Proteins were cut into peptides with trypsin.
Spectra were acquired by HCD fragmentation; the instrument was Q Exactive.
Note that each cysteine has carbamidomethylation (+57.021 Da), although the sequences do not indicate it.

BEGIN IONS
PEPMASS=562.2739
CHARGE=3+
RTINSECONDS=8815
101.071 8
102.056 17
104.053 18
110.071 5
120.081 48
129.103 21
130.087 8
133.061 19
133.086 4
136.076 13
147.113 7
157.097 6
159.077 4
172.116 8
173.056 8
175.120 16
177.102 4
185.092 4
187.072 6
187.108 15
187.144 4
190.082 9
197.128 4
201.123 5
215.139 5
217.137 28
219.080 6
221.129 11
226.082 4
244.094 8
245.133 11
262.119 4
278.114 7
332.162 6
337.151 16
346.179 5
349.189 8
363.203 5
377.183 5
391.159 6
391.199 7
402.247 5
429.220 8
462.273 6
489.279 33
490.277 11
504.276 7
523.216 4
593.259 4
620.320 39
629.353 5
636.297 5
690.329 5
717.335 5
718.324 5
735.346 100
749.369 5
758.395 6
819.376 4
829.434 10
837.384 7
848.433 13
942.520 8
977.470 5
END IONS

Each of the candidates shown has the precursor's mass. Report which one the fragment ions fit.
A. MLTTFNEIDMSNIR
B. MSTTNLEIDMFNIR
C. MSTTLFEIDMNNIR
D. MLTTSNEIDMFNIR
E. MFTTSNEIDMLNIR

Candidate A: MLTTFNEIDMSNIR.

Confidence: 0.99
What each peak is: 175.120 y1+ +R; 402.247 y3+ +NI; 489.279 y4+ +S; 620.320 y5+ +M; 735.346 y6+ +D; 848.433 y7+ +I; 977.470 y8+ +E; 245.133 b2+ +ML; 346.179 b3+ +T; 837.384 b7+; 717.335 y6-H2O+; 718.324 y6-NH3+; 429.220 b4-H2O+; 690.329 b6-H2O+; 819.376 b7-H2O+; 217.137 a2+; 187.144 internal LT-CO; 197.128 internal LT-H2O; 215.139 internal LT; 219.080 internal MS; 226.082 internal NE-H2O; 244.094 internal NE; 262.119 internal FN; 102.056 imm E; 104.053 imm M; 120.081 imm F